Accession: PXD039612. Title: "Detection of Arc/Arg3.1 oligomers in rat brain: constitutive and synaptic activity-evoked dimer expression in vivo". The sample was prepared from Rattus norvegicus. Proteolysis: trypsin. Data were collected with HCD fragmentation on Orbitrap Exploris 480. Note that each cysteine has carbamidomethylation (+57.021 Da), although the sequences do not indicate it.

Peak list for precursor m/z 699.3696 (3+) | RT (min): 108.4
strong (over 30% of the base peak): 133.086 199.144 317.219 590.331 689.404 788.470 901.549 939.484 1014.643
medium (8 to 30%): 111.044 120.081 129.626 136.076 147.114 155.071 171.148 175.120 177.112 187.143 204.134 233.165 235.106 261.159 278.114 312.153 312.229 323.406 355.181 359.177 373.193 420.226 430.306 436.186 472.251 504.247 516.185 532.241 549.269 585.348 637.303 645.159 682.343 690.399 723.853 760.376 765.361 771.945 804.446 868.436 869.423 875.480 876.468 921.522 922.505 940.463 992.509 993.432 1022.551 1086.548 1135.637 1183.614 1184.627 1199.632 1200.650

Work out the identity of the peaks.
y1 +K (147.11), y2 +G (204.13), y3 +L (317.22), y4 +L (430.31), y5 +C (590.33), y6 +V (689.40), y7 +V (788.47), y8 +I (901.55), y9 +L (1014.64), b4 (436.19), b5 +I (549.27), y11-NH3^2+ (585.35), b5-NH3 (532.24), internal-IVV (312.23), internal-VVC (359.18), internal-VCL (373.19), Y immonium (136.08)

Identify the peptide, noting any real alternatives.
SAYNISGGCTALIVVCLLGK (99%)

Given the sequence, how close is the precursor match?
The theoretical value, m/z 699.3675, yields a relative error of +3.0 ppm.

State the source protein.
Protein phosphatase 1H (Ppm1h, Q5M821), residues 260 to 279.